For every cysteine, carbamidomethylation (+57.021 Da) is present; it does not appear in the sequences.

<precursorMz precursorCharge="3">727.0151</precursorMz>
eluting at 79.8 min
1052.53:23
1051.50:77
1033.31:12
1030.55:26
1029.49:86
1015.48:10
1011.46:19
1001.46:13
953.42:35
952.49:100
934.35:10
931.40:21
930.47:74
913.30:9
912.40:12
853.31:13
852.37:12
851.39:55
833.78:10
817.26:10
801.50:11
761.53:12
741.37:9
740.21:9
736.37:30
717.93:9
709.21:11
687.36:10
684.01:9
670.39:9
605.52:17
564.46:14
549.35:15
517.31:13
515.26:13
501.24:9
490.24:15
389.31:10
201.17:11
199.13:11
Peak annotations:
y3 +IEK 389.31
y4 +T 490.24
y6 +MD 736.37
y7 +D 851.39
y8 +T 952.49
y9 +V 1051.50
b5 501.24
b7 +GE 687.36
b9 +GG 801.50
b10 +E 930.47
b11 +V 1029.49
b11^2 515.26
y8-H2O 934.35
b10-H2O 912.40
b11-H2O 1011.46
b13-H2O^2 or y5 605.52
y7 iso1 852.37
b10 iso1 931.40
y8 iso1 953.42
b11 iso1 1030.55
y9 iso1 1052.53
Suggested sequence: IGLGCGEGGEVVVTDMDTIEK - 0.99
Modified residues: only the fixed ones | Molecular formula: C90H151N23O35S2 | Calculated monoisotopic mass: 2178.0184 Da | Precursor mass error: +2.3 ppm | Bonds covered: 11 of 20 | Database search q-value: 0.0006 | From protein: Ubiquitin-like modifier-activating enzyme 1 (Uba1, Q02053) | Position in protein: 490-510 | Taxon: Mus musculus | Measured neutral mass: 2178.023 Da | Order not shown by the fragments: I1-C5, G6-E7, M16-D17, I19-K21

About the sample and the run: Species: Mus musculus. Experimental condition: material: oncogene-expressing (E1A, HRas G12V) mouse embryonic fibroblasts; genotype: Rnf144b knockdown (shRNA); medium: DMEM with 10% FBS. Digestion protease: trypsin. Recorded with HCD fragmentation (instrument: Orbitrap Eclipse). Fragment masses are of low resolution, good to about 0.5 m/z.